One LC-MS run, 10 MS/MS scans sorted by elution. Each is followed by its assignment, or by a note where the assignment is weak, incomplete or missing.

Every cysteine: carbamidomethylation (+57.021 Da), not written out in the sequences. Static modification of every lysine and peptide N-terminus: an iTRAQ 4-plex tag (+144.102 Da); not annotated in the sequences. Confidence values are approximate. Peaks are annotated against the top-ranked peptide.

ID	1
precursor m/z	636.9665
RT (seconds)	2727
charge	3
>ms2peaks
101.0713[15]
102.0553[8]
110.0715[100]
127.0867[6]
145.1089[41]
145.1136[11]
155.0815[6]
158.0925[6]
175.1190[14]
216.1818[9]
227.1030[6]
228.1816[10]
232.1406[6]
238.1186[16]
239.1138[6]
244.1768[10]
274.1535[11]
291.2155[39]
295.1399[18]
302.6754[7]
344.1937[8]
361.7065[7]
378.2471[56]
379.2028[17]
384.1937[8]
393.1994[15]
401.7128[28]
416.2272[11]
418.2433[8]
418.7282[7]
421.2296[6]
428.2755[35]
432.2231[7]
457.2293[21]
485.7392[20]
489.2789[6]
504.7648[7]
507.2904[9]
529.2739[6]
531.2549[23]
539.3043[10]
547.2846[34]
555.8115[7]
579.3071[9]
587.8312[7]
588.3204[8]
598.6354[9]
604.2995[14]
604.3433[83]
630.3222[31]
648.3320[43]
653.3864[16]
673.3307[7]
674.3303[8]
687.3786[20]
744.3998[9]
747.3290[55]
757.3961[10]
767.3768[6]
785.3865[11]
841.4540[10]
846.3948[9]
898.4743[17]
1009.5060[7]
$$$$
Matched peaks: immonium Q = 101.0713, immonium E = 102.0553, immonium H = 110.0715, internal-GP-CO = 127.0867, tag ion = 145.1089, internal-GP = 155.0815, a1 = 216.1818, internal-PE = 227.1030, internal-TH = 239.1138, b1 = 244.1768, y1 = 291.2155, y4²⁺ = 302.6754, y5-H3PO4²⁺ = 344.1937, y2 = 378.2471, b6-H2O²⁺ = 384.1937, b6²⁺ = 393.1994, b3 = 418.2433, y7-H3PO4²⁺ = 421.2296, b7²⁺ = 457.2293, b8²⁺ = 485.7392, y3-H2O = 489.2789, y3 = 507.2904, b4-H2O = 529.2739, b4 = 547.2846, y4 = 604.3433, b5-H2O = 630.3222, b5 = 648.3320, y5-H3PO4 = 687.3786, y6-H3PO4 = 744.3998, a6 = 757.3961, b6-H2O = 767.3768, b6 = 785.3865, y7-H3PO4 = 841.4540, y8-H3PO4 = 898.4743
ID: VSSETHQGPGT[Phospho]PESK (confidence 99%)
Modified residues: phosphorylation on T11 | Monoisotopic mass: 1907.8870 Da | Intensity explained: 63% | Taxon: Mus musculus

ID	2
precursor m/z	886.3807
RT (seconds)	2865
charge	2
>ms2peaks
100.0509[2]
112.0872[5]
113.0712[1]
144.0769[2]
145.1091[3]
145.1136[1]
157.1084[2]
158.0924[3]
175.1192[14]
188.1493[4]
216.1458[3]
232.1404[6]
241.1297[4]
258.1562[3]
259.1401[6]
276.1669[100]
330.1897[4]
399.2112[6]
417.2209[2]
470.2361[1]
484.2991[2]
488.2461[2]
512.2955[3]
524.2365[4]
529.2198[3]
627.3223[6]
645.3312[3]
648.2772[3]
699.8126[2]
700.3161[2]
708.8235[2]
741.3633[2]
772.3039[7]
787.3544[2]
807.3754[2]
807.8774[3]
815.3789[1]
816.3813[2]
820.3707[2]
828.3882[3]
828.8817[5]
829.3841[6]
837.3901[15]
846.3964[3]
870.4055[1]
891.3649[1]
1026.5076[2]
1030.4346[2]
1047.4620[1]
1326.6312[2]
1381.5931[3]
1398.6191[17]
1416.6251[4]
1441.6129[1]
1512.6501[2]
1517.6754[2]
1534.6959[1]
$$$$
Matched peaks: immonium R-NH3 = 112.0872, tag ion = 145.1091, y1-H2O = 157.1084, y1-NH3 = 158.0924, y1 = 175.1192, a1 = 188.1493, b1 = 216.1458, y2-H2O = 258.1562, y2-NH3 = 259.1401, y2 = 276.1669, b2 = 330.1897, b3-H3PO4 = 399.2112, y4-H2O = 470.2361, y4 = 488.2461, b4-H3PO4 = 512.2955, y8²⁺ = 524.2365, internal-RCPD = 529.2198, b5-H3PO4 = 627.3223, y5 = 648.2772, b11-H3PO4²⁺ = 699.8126, b11-H3PO4²⁺ 13C = 700.3161, b6-H3PO4 = 741.3633, y6-NH3 = 787.3544, precursor-H3PO4²⁺ = 837.3901, b7-H3PO4 = 870.4055, b8-H3PO4 = 1026.5076, y8-NH3 = 1030.4346, y8 = 1047.4620, b11-H3PO4 = 1398.6191
ID: ANS[Phospho]LDNERCPDTR (confidence 99%)
Modified residues: phosphorylation on S3 | Monoisotopic mass: 1770.7478 Da | Intensity explained: 75% | Taxon: Mus musculus

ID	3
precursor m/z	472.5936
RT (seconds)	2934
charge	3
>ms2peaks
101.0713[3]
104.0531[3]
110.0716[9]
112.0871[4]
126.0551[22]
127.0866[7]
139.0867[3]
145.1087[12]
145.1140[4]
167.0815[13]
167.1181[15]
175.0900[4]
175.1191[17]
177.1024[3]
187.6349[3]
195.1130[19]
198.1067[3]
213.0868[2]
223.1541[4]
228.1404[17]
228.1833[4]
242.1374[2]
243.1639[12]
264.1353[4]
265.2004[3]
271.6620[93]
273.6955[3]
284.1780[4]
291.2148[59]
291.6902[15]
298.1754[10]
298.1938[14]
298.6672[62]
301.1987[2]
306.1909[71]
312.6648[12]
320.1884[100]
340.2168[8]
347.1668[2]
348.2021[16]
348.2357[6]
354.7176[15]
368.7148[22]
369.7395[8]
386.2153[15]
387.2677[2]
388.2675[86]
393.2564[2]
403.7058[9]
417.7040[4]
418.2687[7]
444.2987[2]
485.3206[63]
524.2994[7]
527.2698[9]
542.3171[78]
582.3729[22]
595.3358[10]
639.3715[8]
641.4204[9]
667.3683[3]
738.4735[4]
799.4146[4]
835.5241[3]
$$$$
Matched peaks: immonium R-NH3 = 112.0871, tag ion = 145.1087, internal-PP-CO = 167.1181, internal-PP = 195.1130, y3²⁺ = 243.1639, b4-H3PO4²⁺ = 271.6620, y1 = 291.2148, y4²⁺ = 291.6902, b5-H3PO4²⁺ = 320.1884, y5²⁺ = 340.2168, b6-H3PO4²⁺ = 368.7148, y2 = 388.2675, b6²⁺ = 417.7040, y3 = 485.3206, b4-H3PO4 = 542.3171, y4 = 582.3729, b5-H3PO4 = 639.3715
ID: RTAS[Phospho]PPPPPK (confidence 98%)
Modified residues: phosphorylation on S4 | Monoisotopic mass: 1414.7577 Da | Intensity explained: 58% | Taxon: Mus musculus

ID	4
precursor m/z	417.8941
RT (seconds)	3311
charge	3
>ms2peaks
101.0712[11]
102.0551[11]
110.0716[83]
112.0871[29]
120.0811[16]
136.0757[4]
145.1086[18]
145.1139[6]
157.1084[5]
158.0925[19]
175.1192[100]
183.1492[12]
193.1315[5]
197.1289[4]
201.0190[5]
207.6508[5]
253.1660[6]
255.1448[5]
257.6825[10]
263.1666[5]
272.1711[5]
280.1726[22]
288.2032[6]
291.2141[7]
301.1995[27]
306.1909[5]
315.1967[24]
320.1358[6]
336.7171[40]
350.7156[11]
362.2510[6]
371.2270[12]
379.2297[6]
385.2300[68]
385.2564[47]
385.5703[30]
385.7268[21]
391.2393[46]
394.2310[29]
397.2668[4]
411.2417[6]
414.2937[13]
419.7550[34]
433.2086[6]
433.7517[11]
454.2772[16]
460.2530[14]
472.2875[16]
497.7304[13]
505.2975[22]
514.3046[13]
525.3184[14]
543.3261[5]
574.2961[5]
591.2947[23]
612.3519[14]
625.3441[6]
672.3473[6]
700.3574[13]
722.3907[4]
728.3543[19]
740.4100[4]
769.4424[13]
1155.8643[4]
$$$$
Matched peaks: immonium Q = 101.0712, immonium R-NH3 = 112.0871, tag ion = 145.1086, y1-H2O = 157.1084, y1-NH3 = 158.0925, y1 = 175.1192, y3²⁺ = 193.1315, b2²⁺ = 207.6508, b3-NH3²⁺ = 263.1666, y2 = 288.2032, b4-H2O²⁺ = 306.1909, b4²⁺ = 315.1967, b5²⁺ = 350.7156, y3 = 385.2564, b2-NH3 = 397.2668, b2 = 414.2937, b7-H3PO4²⁺ = 433.7517, y4-H3PO4 = 454.2772, y7-H3PO4 = 740.4100, b6-H3PO4 = 769.4424
ID: IRQSAS[Phospho]PLR (confidence 90%); alternatively IRQS[Phospho]ASPLR (confidence 5%)
Modified residues: phosphorylation on S6 | Monoisotopic mass: 1250.6618 Da | Intensity explained: 33% | Taxon: Mus musculus

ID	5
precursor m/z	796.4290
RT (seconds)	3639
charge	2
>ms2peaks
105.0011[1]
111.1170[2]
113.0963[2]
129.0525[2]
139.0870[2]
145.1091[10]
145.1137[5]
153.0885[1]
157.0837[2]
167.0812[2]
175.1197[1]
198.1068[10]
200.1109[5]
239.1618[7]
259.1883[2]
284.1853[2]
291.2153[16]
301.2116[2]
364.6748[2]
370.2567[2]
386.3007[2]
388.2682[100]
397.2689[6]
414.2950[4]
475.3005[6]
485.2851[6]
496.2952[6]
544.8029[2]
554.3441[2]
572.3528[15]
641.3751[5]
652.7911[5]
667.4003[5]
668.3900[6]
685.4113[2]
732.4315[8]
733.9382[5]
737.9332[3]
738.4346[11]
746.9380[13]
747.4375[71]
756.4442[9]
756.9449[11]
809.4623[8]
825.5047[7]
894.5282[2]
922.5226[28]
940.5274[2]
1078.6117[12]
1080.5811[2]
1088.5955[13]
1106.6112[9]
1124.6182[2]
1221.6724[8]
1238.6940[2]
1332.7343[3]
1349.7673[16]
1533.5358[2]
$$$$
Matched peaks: tag ion = 145.1091, y1 = 291.2153, b1 = 301.2116, y2-H2O = 370.2567, a2 = 386.3007, y2 = 388.2682, b2-NH3 = 397.2689, b2 = 414.2950, y3 = 475.3005, y4-H2O = 554.3441, y4 = 572.3528, y5-H3PO4 = 641.3751, b5-H2O = 667.4003, b5-NH3 = 668.3900, b5 = 685.4113, precursor-H3PO4²⁺ = 747.4375, y7-H3PO4 = 809.4623, b8-H3PO4 = 922.5226, y10-H3PO4 = 1080.5811, b10-H3PO4 = 1106.6112
ID: RLPSSPAS[Phospho]PSPK (confidence 98%)
Modified residues: phosphorylation on S8 | Monoisotopic mass: 1590.8374 Da | Intensity explained: 61% | Taxon: Mus musculus

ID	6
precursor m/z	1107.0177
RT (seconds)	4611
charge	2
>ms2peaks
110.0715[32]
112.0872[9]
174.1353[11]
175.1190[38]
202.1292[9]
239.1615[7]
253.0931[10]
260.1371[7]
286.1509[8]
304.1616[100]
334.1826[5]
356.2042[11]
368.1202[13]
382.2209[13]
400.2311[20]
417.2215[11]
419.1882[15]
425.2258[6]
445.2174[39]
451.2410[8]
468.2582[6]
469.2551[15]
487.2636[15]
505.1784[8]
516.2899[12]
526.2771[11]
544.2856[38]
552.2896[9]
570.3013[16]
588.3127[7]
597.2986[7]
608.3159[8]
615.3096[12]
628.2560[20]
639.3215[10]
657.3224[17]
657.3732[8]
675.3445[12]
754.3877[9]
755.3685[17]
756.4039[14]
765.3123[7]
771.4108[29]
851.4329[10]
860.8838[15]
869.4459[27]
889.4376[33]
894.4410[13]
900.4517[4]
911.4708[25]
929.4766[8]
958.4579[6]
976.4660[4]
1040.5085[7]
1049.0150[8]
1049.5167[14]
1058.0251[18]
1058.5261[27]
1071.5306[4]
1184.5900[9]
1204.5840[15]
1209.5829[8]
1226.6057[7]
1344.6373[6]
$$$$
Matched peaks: immonium R-NH3 = 112.0872, a1 = 174.1353, y1 = 175.1190, b1 = 202.1292, y2-H2O = 286.1509, y2 = 304.1616, b3-H2O = 382.2209, b3 = 400.2311, y3 = 419.1882, internal-PVRD = 468.2582, b4-H2O = 469.2551, b4 = 487.2636, b5-H2O = 570.3013, b5 = 588.3127, internal-PVRDE = 597.2986, b6 = 675.3445, y6-NH3 = 754.3877, b7-H2O = 756.4039, y6 = 771.4108, b8 = 889.4376, y8-H3PO4 = 911.4708, b9-H2O = 958.4579, b9 = 976.4660, precursor-H3PO4²⁺ = 1058.0251, precursor-H3PO4²⁺ 13C = 1058.5261, b11 = 1204.5840, y11-H3PO4 = 1226.6057, b13-H3PO4 = 1344.6373
ID: GPTSTSVDSIDGT[Phospho]PVRDER (confidence 95%)
Modified residues: phosphorylation on T13 | Monoisotopic mass: 2212.0131 Da | Intensity explained: 52% | Taxon: Mus musculus

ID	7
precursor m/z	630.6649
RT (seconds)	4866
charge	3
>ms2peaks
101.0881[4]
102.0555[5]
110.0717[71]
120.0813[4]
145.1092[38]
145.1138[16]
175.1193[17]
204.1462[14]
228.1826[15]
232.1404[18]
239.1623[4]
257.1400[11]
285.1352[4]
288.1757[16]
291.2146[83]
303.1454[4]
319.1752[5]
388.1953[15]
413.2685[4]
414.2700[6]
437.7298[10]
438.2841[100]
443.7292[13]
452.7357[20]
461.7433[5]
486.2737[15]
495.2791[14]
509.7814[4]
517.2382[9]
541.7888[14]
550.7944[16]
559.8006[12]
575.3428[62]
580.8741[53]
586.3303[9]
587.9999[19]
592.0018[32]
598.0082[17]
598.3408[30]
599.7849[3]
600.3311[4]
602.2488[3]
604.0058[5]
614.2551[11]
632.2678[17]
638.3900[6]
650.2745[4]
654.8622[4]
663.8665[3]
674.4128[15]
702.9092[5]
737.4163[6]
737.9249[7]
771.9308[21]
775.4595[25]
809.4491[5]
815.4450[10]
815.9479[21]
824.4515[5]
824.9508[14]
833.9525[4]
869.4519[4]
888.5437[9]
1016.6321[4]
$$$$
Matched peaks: immonium E = 102.0555, immonium H = 110.0717, immonium F = 120.0813, tag ion = 145.1092, a1 = 204.1462, b1 = 232.1404, internal-HF-CO = 257.1400, internal-HF = 285.1352, y3²⁺ = 288.1757, y1 = 291.2146, b2 = 319.1752, b3-H3PO4 = 388.1953, y2 = 438.2841, b6-H3PO4²⁺ = 452.7357, b4-H3PO4 = 517.2382, b8-H3PO4²⁺ = 559.8006, y3 = 575.3428, y7²⁺ = 580.8741, precursor-H3PO4³⁺ = 598.0082, precursor-H3PO4³⁺ 13C = 598.3408, b8-H2O²⁺ = 599.7849, b5-H3PO4 = 632.2678, y8²⁺ = 638.3900, y4 = 674.4128, y9²⁺ = 702.9092, y10-H3PO4²⁺ = 737.4163, y5 = 775.4595, y6 = 888.5437
ID: SSS[Phospho]EDKITVHFK (confidence 98%)
Modified residues: phosphorylation on S3 | Monoisotopic mass: 1888.9661 Da | Intensity explained: 66% | Taxon: Mus musculus

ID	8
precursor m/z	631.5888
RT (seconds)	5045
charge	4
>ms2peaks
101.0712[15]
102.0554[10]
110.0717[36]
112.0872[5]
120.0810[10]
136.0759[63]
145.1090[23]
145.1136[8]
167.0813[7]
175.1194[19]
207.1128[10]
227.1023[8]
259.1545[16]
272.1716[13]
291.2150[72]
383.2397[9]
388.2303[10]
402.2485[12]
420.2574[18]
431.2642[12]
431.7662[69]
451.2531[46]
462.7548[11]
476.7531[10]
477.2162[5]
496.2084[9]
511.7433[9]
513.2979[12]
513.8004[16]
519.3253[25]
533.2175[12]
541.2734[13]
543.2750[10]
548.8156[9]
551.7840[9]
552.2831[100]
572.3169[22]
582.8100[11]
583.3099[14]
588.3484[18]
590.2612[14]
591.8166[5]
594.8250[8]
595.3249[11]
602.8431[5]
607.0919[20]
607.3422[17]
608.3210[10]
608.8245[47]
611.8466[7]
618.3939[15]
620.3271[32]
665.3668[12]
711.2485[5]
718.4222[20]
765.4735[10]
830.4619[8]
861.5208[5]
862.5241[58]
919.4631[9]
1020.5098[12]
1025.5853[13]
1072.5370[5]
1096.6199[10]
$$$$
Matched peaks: immonium Y = 136.0759, tag ion = 145.1090, b1 = 259.1545, y1 = 291.2150, y4²⁺ = 383.2397, y2-H2O = 388.2303, y5²⁺ = 431.7662, b6-H3PO4²⁺ = 451.2531, y6²⁺ = 513.2979, y7²⁺ = 548.8156, b8-H3PO4²⁺ = 552.2831, internal-PSKD = 572.3169, precursor-H3PO4⁴⁺ = 607.0919, precursor-H3PO4⁴⁺ 13C = 607.3422, b9-H3PO4²⁺ = 608.8245, b10-H3PO4²⁺ = 665.3668, y4 = 765.4735, y5 = 862.5241, y6 = 1025.5853, y7 = 1096.6199
ID: NVSKS[Phospho]DSDLIAYPSKDK (confidence 45%); alternatively NVS[Phospho]KSDSDLIAYPSKDK (confidence 45%)
Taxon: Mus musculus

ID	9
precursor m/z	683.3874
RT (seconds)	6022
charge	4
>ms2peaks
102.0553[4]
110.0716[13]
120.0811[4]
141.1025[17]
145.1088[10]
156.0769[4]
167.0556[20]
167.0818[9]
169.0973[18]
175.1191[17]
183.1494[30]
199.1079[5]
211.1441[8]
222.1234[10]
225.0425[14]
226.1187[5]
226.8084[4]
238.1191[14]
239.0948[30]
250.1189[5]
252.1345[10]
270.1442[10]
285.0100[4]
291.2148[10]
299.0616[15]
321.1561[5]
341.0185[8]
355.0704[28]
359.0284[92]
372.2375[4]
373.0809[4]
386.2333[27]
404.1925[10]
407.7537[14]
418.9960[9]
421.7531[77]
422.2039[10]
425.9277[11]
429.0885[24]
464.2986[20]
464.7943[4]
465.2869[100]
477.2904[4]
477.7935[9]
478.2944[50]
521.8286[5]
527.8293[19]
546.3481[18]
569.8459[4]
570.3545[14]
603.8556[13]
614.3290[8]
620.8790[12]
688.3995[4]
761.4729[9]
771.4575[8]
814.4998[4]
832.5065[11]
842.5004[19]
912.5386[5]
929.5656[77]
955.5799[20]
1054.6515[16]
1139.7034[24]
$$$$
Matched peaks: immonium E = 102.0553, internal-PA-CO = 141.1025, tag ion = 145.1088, internal-PA = 169.0973, y1 = 175.1191, internal-PL-CO = 183.1494, internal-TP = 199.1079, internal-PL = 211.1441, internal-PQ = 226.1187, internal-PAT-H2O = 252.1345, internal-PAT = 270.1442, y6-H2O²⁺ = 372.2375, b4²⁺ = 386.2333, y7-H2O²⁺ = 407.7537, b5²⁺ = 421.7531, y8²⁺ = 465.2869, b6²⁺ = 478.2944, y9²⁺ = 521.8286, b7²⁺ = 527.8293, b2 = 546.3481, y10²⁺ = 570.3545, y11²⁺ = 620.8790, y6 = 761.4729, b4 = 771.4575, y7-H2O = 814.4998, y7 = 832.5065, b5 = 842.5004, y8-NH3 = 912.5386, y8 = 929.5656, b6 = 955.5799, b7 = 1054.6515, y10 = 1139.7034
ID: EKPQALVTS[Phospho]PATPLPAGSGIKR (confidence 85%); alternatively EKPQALVT[Phospho]SPATPLPAGSGIKR (confidence 5%)
Modified residues: phosphorylation on S9 | Monoisotopic mass: 2729.5206 Da | Intensity explained: 61% | Taxon: Mus musculus

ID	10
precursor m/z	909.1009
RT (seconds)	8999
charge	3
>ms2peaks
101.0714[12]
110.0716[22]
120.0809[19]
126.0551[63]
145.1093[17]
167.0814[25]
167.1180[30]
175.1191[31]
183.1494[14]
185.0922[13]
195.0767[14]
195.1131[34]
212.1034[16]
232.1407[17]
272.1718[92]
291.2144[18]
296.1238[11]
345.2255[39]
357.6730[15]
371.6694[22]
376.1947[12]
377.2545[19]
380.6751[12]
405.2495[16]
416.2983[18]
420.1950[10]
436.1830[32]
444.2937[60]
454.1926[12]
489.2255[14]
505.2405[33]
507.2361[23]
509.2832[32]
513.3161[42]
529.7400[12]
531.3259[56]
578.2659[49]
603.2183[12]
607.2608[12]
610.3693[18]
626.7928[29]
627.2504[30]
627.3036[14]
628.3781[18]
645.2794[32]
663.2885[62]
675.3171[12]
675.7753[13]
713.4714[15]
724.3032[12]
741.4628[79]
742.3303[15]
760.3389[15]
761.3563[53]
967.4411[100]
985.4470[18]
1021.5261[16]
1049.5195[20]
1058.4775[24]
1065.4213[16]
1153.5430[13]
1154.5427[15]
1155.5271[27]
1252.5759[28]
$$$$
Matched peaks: tag ion = 145.1093, y1 = 175.1191, b1 = 232.1407, y2 = 272.1718, b2 = 345.2255, a3 = 416.2983, b3 = 444.2937, y5-H3PO4 = 509.2832, b4-H2O = 513.3161, b4 = 531.3259, y5 = 607.2608, b5-H2O = 610.3693, b5 = 628.3781, a6 = 713.4714, b6 = 741.4628, y9-H3PO4 = 967.4411, y9 = 1065.4213, y11-H3PO4 = 1153.5430, y11-H3PO4 13C = 1154.5427
ID: SLVSPIPS[Phospho]PTGTISVPNSCPAS[Phospho]PR (confidence 80%)

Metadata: The sample analysed here came from Mus musculus. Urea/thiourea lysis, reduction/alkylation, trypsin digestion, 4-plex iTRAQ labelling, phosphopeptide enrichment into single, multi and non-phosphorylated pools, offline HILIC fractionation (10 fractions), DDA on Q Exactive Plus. Sample details: material: primary astrocytes; extract: singly phosphorylated peptides; fraction: 2. Protein digestion was performed with trypsin.